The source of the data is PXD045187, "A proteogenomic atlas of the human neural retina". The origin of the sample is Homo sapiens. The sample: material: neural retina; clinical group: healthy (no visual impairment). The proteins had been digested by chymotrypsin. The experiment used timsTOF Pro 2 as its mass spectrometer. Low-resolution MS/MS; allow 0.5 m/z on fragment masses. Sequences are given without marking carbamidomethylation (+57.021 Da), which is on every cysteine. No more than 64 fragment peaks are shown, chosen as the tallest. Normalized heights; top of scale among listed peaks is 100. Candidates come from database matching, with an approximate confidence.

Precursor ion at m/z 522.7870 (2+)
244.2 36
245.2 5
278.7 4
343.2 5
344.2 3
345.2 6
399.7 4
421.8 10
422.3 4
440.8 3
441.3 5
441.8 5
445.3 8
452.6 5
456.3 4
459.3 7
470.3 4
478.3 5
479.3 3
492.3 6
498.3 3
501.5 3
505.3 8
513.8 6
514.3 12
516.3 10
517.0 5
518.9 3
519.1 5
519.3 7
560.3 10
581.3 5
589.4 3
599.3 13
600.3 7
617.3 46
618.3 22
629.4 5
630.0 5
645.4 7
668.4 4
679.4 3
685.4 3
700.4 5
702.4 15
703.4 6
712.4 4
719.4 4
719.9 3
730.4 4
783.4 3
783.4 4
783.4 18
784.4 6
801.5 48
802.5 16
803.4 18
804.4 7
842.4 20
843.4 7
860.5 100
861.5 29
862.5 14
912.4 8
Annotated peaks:
ion	m/z
y2	244.2
b4	343.2
y3	345.2
y9-H2O²⁺	421.8
b7	629.4
y6	645.4
y7-NH3	685.4
b8	700.4
y7	702.4
y7 13C	703.4
b9-H2O	783.4
b9	801.5
b9 13C	802.5
y8	803.4
y8 13C	804.4
y9-H2O	842.4
y9	860.5
y9 13C	861.5
What it could be:
  AIGTGKTATPQ - 99%
PTMs: none
Formula: C44H77N13O16
Monoisotopic mass: 1043.5611 Da
Precursor mass error: -1.6 ppm
Explained intensity: 53%
Backbone bonds with an ion: 7 of 10
Protein: Triosephosphate isomerase (TPI1, P60174)
Taxon: Homo sapiens
Specificity: one end was not made by the enzyme
Order not shown by the fragments: A1-I2, K6-T7, P10-Q11